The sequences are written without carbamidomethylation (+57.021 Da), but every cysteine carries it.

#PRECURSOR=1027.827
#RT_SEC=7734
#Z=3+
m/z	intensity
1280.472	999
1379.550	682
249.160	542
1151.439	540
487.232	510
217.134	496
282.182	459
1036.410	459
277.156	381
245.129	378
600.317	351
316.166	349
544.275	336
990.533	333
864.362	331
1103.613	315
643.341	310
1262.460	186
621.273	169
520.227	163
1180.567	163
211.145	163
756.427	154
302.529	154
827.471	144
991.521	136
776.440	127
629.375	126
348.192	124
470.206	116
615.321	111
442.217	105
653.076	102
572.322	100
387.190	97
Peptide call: YIAPIAFDVIPFAGNLVEDGDNETDEEK
How sure: 0.90
Mods: none
Molecular formula: C138H205N31O49
Share of listed intensity explained: 83%
Observed mass: 3080.459 Da
Fragment assignments:
520.23 y4
621.27 y5
864.36 y7
1036.41 y9
1151.44 y10
1280.47 y11
1379.55 y12
277.16 b2
348.19 b3
776.44 b7
990.53 b9
1103.61 b10
387.19 y3-H2O
1262.46 y11-H2O
249.16 a2
211.15 internal PI
217.13 internal PF-CO
245.13 internal PF
282.18 internal IAP
316.17 internal PFA
487.23 internal PFAGN
544.28 internal PIAFD
600.32 internal PFAGNL

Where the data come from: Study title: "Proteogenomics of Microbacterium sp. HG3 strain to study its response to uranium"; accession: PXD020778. Sample species: Microbacterium sp. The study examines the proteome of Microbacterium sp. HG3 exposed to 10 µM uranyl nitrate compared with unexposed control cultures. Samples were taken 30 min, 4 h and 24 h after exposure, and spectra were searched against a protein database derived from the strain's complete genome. Sample details: strain: HG3. The protease here was trypsin. The instrument used was Q Exactive HF.